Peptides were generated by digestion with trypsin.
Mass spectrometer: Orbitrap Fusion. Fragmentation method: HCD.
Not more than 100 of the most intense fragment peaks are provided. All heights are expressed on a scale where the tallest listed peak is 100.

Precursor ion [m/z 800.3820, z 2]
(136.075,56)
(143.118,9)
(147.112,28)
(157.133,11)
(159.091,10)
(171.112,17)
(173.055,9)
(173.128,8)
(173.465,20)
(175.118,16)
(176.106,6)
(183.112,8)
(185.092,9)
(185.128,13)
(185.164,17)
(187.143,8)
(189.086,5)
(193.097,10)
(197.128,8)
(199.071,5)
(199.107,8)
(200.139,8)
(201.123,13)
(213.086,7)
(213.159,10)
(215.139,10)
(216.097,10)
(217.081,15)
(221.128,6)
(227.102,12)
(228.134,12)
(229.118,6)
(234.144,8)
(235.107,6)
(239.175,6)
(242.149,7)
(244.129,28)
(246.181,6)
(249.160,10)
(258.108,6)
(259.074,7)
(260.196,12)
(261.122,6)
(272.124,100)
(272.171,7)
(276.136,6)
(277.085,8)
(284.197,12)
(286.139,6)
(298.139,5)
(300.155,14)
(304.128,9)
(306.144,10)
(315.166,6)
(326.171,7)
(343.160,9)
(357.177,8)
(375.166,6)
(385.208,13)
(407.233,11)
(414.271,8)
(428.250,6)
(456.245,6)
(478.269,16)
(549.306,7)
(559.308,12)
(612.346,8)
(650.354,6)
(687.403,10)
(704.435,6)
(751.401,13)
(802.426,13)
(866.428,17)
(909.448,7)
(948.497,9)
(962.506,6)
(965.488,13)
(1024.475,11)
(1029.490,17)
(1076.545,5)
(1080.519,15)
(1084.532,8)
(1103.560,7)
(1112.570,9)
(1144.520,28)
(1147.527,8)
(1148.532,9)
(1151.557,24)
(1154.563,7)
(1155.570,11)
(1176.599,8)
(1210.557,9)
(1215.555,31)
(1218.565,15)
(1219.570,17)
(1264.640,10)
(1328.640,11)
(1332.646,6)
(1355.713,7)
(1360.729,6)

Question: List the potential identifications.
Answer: DGVIADYDTTAAM(ox)LK
Est. probability: 0.99

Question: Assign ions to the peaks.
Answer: imm Y (136.075), y1 (147.112), b2 (173.055), a3 (244.129), y2 (260.196), b3 (272.124), VIA internal (284.197), IAD internal (300.155), b4 (385.208), y3 (407.233), y4-CH4SO (414.271), a5 (428.250), b5 (456.245), y4 (478.269), y5 (549.306), y6 (650.354), y7-CH4SO (687.403), y7 (751.401), y8-CH4SO (802.426), y8 (866.428), y9-CH4SO (965.488), y9 (1029.490), y10-CH4SO (1080.519), y10 (1144.520), y11-CH4SO (1151.557), y11 (1215.555), y12-CH4SO (1264.640), y12 (1328.640)

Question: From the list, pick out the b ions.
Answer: b2, b3, b4 and b5.

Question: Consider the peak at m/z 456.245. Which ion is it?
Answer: For m/z 456.245, the assignment is b5: the first 5 residues (DGVIA), charge 1+.

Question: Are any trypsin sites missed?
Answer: There are none.